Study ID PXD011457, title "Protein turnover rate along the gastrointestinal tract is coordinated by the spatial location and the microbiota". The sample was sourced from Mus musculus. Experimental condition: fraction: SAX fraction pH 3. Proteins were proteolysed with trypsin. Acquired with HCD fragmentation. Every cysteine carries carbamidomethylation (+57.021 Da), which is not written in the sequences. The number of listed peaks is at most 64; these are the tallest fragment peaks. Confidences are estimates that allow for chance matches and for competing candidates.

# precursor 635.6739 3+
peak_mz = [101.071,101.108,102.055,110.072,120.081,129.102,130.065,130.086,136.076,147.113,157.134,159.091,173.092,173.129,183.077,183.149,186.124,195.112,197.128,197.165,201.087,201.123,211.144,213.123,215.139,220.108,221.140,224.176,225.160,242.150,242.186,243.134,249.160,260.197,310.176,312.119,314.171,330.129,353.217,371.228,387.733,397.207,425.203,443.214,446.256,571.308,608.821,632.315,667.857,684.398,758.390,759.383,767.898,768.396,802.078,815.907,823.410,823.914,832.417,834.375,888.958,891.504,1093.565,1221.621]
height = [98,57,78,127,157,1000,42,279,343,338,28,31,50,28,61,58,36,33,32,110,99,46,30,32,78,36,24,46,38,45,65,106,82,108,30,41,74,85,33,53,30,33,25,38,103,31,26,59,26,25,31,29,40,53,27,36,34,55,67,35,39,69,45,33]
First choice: KLEAELQSDAREFQIK [0.99]
PTMs: none | Chemical formula: C83H137N23O28 | Intensity explained: 64% | Bonds covered: 10 of 15 | From protein: N-myc-interactor (Nmi, O35309) | Location: 47-62 | Species: Mus musculus
Assignments: 147.113 is y1, 260.197 is y2, 891.504 is y7, 446.256 is y7^2, 1093.565 is y9, 1221.621 is y10, 667.857 is y11^2, 767.898 is y13^2, 832.417 is y14^2, 888.958 is y15^2, 242.186 is b2, 371.228 is b3, 571.308 is b5, 684.398 is b6, 759.383 is b13^2, 823.410 is b14^2, 129.102 is y1-H2O, 130.086 is y1-NH3, 224.176 is b2-H2O, 225.160 is b2-NH3, 353.217 is b3-H2O, 213.123 is b4-NH3^2, 101.108 is a1, 312.119 is int EAE-H2O, 314.171 is int LEA, 330.129 is int EAE, 443.214 is int LEAE, 101.071 is immonium Q, 102.055 is immonium E, 120.081 is immonium F, 768.396 is y13^2 M+1, 823.914 is b14^2 M+1